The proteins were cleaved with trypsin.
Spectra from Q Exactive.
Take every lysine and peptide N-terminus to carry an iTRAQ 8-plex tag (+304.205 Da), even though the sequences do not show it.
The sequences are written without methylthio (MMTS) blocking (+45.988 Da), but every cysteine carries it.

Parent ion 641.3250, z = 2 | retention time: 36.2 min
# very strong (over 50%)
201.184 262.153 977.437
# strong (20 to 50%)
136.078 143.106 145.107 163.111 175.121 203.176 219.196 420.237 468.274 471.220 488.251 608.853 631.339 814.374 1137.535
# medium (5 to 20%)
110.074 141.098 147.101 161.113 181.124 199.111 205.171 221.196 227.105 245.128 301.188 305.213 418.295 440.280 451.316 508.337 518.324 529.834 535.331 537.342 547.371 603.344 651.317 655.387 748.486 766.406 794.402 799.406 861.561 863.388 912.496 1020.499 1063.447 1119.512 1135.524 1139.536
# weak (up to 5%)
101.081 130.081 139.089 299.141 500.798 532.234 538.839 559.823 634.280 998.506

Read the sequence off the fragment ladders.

The precursor is at m/z 641.3250, its charge is 2+, and its neutral mass is 1280.635 Da.

y-ion ladder, read starting at the C-terminus, from H2O plus a proton (19.018):
y1 175.121: +156.103 = R
y2 262.153: +87.032 = S
y4 488.251: +226.098 = a gap that may be E + P (this step gives no order)
y5 651.317: +163.066 = Y
y6 814.374: +163.057 = Y
Taking the last y ion from MH+ leaves 467.27 = Y with the terminal +304.21

b series (read from the N-terminus; start 1.007, a proton):
b1 468.274: +467.267 = Y with the terminal +304.21
b2 631.339: +163.065 = Y
b3 794.402: +163.063 = Y
b5 1020.499: +226.097 = a gap that may be E + P (this step gives no order)
Between the last b ion and the whole peptide (MH+ - H2O): 243.13 = a gap that may be R + S (this step gives no order)

Partial sequence: YYY{226.097}SR.

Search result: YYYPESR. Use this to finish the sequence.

PE weighs 226.095, for the gap of 226.097.
Its calculated mass is 1280.634 Da, and the precursor gives 1280.635.

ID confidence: confident
Marked peaks:
Y immonium 136.078
y1 175.121
y2-NH3 245.128
y2 262.153
tag ion 305.213
a1 440.280
b1 468.274
y4-NH3 471.220
y4 488.251
a2 603.344
b2 631.339
y5-NH3 634.280
y5 651.317
a3 766.406
b3 794.402
y6 814.374
b5 1020.499